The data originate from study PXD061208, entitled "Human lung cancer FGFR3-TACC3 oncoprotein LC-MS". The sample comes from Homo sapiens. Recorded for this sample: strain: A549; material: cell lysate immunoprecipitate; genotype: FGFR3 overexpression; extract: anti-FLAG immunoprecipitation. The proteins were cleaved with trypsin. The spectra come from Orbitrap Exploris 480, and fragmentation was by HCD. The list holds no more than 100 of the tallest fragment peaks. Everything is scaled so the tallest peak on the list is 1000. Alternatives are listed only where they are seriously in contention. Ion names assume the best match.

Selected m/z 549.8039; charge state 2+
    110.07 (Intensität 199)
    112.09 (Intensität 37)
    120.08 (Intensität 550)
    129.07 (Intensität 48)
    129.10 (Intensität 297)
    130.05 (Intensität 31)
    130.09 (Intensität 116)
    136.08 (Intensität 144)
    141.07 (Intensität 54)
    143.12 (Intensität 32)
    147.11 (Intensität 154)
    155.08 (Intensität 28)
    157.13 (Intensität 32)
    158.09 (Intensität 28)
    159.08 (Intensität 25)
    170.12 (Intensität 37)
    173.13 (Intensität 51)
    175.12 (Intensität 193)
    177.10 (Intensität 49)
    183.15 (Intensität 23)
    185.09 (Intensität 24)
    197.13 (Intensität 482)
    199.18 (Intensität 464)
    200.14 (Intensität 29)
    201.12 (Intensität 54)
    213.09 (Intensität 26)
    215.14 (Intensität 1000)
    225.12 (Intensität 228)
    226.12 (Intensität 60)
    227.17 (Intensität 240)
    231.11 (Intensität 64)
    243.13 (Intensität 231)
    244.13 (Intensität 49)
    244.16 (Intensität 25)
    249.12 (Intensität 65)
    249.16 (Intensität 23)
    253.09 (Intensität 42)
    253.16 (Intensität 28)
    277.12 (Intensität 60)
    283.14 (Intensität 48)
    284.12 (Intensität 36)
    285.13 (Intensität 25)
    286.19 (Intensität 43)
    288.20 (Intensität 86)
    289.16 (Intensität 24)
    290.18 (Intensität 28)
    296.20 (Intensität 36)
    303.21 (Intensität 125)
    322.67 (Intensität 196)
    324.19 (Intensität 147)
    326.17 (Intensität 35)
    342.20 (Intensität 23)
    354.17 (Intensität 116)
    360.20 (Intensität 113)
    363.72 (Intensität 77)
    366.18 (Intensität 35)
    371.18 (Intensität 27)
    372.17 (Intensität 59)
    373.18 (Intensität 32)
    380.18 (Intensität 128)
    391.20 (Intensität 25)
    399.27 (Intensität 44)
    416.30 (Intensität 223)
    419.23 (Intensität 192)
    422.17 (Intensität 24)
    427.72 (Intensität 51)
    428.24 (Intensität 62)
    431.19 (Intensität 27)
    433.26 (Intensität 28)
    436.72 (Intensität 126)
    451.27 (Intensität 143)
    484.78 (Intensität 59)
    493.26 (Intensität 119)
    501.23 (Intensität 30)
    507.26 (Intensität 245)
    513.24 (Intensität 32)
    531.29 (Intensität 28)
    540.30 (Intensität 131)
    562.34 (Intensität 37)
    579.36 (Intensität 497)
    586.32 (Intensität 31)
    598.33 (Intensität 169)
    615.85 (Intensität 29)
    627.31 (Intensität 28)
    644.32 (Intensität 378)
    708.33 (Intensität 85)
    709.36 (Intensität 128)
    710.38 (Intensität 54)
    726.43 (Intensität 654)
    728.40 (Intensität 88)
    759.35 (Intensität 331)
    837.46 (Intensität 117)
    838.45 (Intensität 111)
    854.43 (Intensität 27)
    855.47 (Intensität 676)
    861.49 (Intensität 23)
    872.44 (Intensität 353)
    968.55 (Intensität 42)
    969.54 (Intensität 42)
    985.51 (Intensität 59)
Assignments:
175.12,y1
289.16,y2
360.20,y3
507.26,y4
644.32,y5
322.67,y5(2+)
759.35,y6
380.18,y6(2+)
872.44,y7
436.72,y7(2+)
985.51,y8
493.26,y8(2+)
227.17,b2
158.09,y1-17
371.18,y6-18(2+)
854.43,y7-18
427.72,y7-18(2+)
199.18,a2
342.20,int LLD
366.18,int LDH
513.24,int LDHF
110.07,immonium H
112.09,immonium R-17
120.08,immonium F
Call: ILLDHFANR
Estimated probability: 75%
Other candidates: LLLDHFANR (confidence 25%)
Leucine and isoleucine cannot be told apart here.
Likely also present: ELEFYLRK, charge 2, m/z 549.30; its peaks: y1 147.11, b2 243.13, y2 303.21, b3 372.17, y3 416.30, y4 579.36, y5 726.43, y6 855.47, y7 968.55